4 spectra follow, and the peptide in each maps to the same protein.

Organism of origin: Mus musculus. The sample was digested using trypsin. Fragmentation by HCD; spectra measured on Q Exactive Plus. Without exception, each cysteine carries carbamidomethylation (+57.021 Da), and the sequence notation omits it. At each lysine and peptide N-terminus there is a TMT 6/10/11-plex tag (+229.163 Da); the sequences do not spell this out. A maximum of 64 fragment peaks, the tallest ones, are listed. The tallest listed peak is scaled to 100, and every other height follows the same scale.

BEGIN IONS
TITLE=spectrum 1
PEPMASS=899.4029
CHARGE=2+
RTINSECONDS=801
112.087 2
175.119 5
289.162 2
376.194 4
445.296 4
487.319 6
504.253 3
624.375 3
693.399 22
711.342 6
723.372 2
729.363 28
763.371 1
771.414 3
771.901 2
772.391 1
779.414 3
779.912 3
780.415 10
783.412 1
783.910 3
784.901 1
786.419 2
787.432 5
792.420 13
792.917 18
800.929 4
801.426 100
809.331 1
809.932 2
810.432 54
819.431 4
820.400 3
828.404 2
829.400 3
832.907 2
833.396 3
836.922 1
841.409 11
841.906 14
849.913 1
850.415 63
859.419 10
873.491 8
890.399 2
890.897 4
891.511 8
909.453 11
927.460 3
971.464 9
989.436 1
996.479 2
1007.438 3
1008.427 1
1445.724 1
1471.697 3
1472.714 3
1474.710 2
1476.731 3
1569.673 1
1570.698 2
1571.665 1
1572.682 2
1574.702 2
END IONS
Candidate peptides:
1) TRHS[Phospho]PT[Phospho]PQQSNR (98%)
Marked peaks:
* 112.087 = imm R-NH3
* 175.119 = y1
* 289.162 = y2
* 376.194 = y3
* 487.319 = b2
* 504.253 = y4
* 624.375 = b3
* 693.399 = b4-H3PO4
* 729.363 = y6
* 850.415 = parent-H3PO4++
* 890.399 = parent-H2O++
* 890.897 = parent-NH3++
* 909.453 = y8-H3PO4
* 971.464 = b6-H3PO4
* 1007.438 = y8

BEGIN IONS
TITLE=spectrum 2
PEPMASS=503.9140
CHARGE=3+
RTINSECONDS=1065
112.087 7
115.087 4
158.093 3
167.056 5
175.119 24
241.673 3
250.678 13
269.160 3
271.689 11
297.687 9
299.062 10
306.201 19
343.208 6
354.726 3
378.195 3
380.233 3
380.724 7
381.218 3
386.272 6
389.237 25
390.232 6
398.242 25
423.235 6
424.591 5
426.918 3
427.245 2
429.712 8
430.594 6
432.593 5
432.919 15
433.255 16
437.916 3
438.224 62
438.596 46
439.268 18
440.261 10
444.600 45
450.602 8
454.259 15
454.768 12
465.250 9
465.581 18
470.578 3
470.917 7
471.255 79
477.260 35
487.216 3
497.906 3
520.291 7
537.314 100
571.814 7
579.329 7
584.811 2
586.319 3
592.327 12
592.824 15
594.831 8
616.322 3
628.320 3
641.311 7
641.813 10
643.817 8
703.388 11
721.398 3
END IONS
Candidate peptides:
1) RRS[Phospho]PS[Phospho]PPPAR (99%)
Marked peaks:
* 112.087 = imm R-NH3
* 158.093 = y1-NH3
* 175.119 = y1
* 269.160 = y5++
* 271.689 = b2++
* 306.201 = b3-H3PO4++
* 343.208 = y3
* 354.726 = b4-H3PO4++
* 386.272 = b1
* 423.235 = y4-NH3
* 438.224 = b5-H3PO4++
* 440.261 = y4
* 471.255 = parent-H3PO4+++
* 487.216 = b5++
* 497.906 = parent-H2O+++
* 520.291 = y5-NH3
* 537.314 = y5
* 703.388 = y7-H3PO4

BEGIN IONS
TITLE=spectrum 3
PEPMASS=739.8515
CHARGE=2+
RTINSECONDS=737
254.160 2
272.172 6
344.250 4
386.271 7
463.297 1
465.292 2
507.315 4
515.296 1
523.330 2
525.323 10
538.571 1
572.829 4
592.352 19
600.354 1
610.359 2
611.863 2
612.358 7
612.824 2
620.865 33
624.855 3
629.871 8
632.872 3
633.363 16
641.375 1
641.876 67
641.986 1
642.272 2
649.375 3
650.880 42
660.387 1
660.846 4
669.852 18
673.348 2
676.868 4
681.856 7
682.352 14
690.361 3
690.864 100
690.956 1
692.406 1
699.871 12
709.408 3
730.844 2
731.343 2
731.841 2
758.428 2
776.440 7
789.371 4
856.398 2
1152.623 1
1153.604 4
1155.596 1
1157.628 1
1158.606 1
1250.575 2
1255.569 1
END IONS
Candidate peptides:
1) RHS[Phospho]PS[Phospho]PRPR (99%)
Marked peaks:
* 254.160 = y2-H2O
* 272.172 = y2
* 386.271 = b1
* 507.315 = y4-H2O
* 523.330 = b2
* 525.323 = y4
* 592.352 = b3-H3PO4
* 690.864 = parent-H3PO4++
* 730.844 = parent-H2O++
* 731.343 = parent-NH3++
* 731.841 = parent-NH3++ isotope
* 789.371 = y6
* 856.398 = b5-H3PO4

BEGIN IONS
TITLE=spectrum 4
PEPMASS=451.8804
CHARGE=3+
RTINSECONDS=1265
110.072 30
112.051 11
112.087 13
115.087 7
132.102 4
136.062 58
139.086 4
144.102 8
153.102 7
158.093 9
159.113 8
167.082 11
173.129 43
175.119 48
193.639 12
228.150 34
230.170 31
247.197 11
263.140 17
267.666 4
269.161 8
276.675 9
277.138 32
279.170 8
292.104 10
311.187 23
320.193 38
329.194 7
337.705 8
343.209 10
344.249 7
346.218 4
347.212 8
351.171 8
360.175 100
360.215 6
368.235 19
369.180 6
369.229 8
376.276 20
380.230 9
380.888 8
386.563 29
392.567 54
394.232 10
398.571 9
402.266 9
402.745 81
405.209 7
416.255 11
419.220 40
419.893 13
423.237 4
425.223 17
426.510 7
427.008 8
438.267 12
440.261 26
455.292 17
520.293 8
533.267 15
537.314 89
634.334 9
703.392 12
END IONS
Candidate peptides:
1) RS[Phospho]PS[Phospho]PPPAR (99%)
Marked peaks:
* 112.087 = imm R-NH3
* 158.093 = y1-NH3
* 175.119 = y1
* 193.639 = b1++
* 228.150 = b2-H3PO4++
* 230.170 = intact tag
* 269.161 = y5++
* 276.675 = b3-H3PO4++
* 277.138 = b2++
* 343.209 = y3
* 360.175 = b4-H3PO4++
* 419.220 = parent-H3PO4+++
* 423.237 = y4-NH3
* 440.261 = y4
* 455.292 = b2-H3PO4
* 520.293 = y5-NH3
* 537.314 = y5
* 703.392 = y7-H3PO4

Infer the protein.
Serine/arginine repetitive matrix protein 1 (Srrm1, Q52KI8).

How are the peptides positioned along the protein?
TRHSPTPQQSNR (409-420), RRSPSPPPAR (559-568), RSPSPPPAR (560-568), RHSPSPRPR (700-708).

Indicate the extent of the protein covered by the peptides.
Together they cover 31 out of 946 residues (3%).